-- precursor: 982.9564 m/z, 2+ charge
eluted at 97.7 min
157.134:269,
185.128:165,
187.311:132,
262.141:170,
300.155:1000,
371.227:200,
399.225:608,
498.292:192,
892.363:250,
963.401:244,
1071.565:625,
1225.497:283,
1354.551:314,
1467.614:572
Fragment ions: y2 +DK = 262.141, y8 = 892.363, y9 +A = 963.401, y11 +DF = 1225.497, y12 +E = 1354.551, y13 +L = 1467.614, b2 +AI = 185.128, b3 +D = 300.155, b4 +V = 399.225, b5 +V = 498.292, a2 = 157.134, a4 = 371.227
Peptide: AIDVVLEDFASENNADDK - very strong, 99%
PTMs: none
Molecular formula: C83H129N21O34
Calculated mass: 1963.9011 Da
Mass error: -1.4 ppm
Explained intensity: 85%
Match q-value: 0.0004
From protein: Uncharacterized protein (THAPS_23510, B5YN99)
Position in protein: 630-647
Order not fixed by the main ion series: A1-I2, D8-F9, S11-D16, D17-K18

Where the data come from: Recorded for this sample: organism: Thalassiosira pseudonana; strain: CCMP1335; material: whole cells; treatment: cobalt added (no zinc); time: log phase; medium: EDTA-buffered trace metal seawater medium. Proteolytic enzyme: trypsin. Source instrument: Q Exactive.